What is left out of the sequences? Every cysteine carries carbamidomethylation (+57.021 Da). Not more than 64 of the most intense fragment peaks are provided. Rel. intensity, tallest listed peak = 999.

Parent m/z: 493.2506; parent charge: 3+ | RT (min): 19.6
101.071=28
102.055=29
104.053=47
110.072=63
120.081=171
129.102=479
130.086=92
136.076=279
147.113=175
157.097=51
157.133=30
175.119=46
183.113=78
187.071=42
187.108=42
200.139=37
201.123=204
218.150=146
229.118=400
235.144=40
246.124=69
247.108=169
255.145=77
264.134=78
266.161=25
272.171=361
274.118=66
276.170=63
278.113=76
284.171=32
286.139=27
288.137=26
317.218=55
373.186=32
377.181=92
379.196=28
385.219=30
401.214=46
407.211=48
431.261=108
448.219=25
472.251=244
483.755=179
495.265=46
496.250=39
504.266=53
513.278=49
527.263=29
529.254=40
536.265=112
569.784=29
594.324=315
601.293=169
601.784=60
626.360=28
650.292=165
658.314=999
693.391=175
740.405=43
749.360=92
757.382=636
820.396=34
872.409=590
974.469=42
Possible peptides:
1) FKMPSM(ox)NIQTHK	good
Mods: oxidation on M6 | Precursor mass error: +5.6 ppm | Matched intensity: 22% | Backbone bonds with an ion: 9 of 11 | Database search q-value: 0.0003 | Organism: Homo sapiens | Observed mass: 1476.730 Da
Identified fragments:
101.071: Imm-Q
104.053: Imm-M
110.072: Imm-H
120.081: Imm-F
129.102: y1-H2O+
130.086: y1-NH3+
147.113: y1+
266.161: y2-H2O+
276.170: b2+
284.171: y2+
385.219: y3+
407.211: b3+
495.265: y4-H2O+
496.250: y4-NH3+
504.266: b4+
513.278: y4+
527.263: y9-H2O++
536.265: y9++
569.784: y10-CH4SO++
601.784: y10++
626.360: y5+
740.405: y6+
974.469: y8+
Likely co-fragmented peptide: QYVYNVAK [z=2] - y2+ 218.150, y3+ 317.218, y4+ 431.261, y5+ 594.324, y6+ 693.391

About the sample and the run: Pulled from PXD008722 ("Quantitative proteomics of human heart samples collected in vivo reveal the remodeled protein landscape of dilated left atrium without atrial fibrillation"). organism=Homo sapiens. Sample conditions: material: right atrium biopsy; clinical group: mitral valve regurgitation; fraction: 6. enzyme=trypsin. Acquired on Q Exactive with HCD.